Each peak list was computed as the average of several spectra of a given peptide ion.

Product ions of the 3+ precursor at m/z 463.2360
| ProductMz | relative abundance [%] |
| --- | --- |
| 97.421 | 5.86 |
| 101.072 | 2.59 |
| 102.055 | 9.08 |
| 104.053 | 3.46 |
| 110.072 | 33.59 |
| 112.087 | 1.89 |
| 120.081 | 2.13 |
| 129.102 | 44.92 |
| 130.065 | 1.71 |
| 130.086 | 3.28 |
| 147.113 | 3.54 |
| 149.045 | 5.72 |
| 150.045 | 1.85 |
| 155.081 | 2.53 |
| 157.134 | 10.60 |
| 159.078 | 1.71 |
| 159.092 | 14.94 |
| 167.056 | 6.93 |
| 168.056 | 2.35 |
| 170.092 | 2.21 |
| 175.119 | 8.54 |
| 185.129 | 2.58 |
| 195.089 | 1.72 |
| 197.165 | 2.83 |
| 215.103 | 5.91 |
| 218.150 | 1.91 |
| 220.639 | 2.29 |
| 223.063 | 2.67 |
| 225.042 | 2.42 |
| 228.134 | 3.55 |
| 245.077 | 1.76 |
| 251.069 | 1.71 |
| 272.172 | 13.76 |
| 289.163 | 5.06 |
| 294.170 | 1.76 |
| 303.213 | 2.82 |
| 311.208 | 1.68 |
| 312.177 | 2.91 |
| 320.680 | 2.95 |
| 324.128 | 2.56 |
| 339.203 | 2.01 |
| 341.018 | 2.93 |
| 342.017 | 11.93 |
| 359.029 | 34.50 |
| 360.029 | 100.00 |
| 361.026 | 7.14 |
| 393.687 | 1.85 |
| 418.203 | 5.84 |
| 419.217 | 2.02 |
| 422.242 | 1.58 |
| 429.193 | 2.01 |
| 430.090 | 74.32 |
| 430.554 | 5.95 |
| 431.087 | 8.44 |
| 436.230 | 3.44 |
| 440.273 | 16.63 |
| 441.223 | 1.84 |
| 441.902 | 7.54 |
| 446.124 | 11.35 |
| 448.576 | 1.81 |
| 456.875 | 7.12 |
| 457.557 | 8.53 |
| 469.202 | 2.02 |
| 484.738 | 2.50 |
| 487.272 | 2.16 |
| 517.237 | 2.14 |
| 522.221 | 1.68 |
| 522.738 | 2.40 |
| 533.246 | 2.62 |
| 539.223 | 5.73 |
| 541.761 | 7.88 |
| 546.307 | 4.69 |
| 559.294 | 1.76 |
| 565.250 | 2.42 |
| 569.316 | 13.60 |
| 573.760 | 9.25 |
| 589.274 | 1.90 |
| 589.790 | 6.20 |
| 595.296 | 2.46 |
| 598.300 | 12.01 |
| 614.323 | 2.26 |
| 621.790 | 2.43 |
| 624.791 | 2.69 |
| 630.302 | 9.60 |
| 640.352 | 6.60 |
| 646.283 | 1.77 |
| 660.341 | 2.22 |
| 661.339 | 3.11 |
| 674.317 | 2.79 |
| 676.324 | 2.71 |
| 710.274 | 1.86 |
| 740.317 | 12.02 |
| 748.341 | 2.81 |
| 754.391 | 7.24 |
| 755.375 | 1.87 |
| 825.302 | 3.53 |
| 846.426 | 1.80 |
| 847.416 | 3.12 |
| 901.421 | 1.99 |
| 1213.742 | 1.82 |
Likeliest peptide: KLNMM[+15.9949]NAEHRK
P(correct): 95%
Formula: C56H98N20O17S2; Explained intensity: 31%; Bonds covered: 9 of 10; From protein: Probable Fe(2+)-trafficking protein (yggX, P0A8P3); Organism: Escherichia coli; Order not fixed by the main ion series: N3-M4
Ion assignments: immonium E 102.055, immonium M 104.053, immonium H 110.072, immonium R-17 112.087, y1-18 129.102, y1-17 130.086, y1 147.113, y3^2+ 220.639, y2 303.213, y5^2+ 320.680, b3-17 339.203, y3 440.273, prec-64^3+ 441.902, prec-17^3+ 457.557, b4 487.272, y9-64^2+ 541.761, y9-17^2+ 565.250, y4 569.316, y9^2+ 573.760, y10-64^2+ 598.300, y10-17^2+ 621.790, y10^2+ 630.302, y5 640.352, b6 748.341, y6 754.391, b7-64 755.375, y7 901.421

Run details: Organism(s): Escherichia coli. Fragmentation type: HCD.